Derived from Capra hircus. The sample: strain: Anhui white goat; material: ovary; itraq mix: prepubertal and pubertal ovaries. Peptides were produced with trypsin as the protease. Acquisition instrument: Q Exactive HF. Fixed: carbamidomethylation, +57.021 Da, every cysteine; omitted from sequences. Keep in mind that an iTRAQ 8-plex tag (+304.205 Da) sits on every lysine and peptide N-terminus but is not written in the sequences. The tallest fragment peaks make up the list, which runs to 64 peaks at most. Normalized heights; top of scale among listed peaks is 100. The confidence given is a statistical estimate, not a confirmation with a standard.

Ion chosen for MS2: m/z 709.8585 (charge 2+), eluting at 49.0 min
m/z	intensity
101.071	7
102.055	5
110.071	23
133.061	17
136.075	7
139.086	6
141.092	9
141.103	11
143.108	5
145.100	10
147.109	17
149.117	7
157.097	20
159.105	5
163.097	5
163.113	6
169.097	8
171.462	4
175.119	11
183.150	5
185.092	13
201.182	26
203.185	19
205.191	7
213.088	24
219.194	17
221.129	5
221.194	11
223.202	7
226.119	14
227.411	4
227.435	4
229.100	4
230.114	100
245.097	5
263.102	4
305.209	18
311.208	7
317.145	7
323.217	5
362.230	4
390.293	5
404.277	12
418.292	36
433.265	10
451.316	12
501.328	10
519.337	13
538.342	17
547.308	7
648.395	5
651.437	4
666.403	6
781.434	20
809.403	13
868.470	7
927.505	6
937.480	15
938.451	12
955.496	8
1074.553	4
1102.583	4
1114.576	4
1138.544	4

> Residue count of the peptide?
Length: 10 residues.

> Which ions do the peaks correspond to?
133.061 is y1, 230.114 is y2, 317.145 is y3, 418.292 is b1, 519.337 is b2, 666.403 is b3, 781.434 is b4, 868.470 is b5, 955.496 is b6, 1102.583 is b7, 213.088 is y2-17, 501.328 is b2-18, 648.395 is b3-18, 937.480 is b6-18, 390.293 is a1, 927.505 is a6, 305.209 is cleaved tag

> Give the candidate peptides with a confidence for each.
  LTFDSSFSPN [almost certain]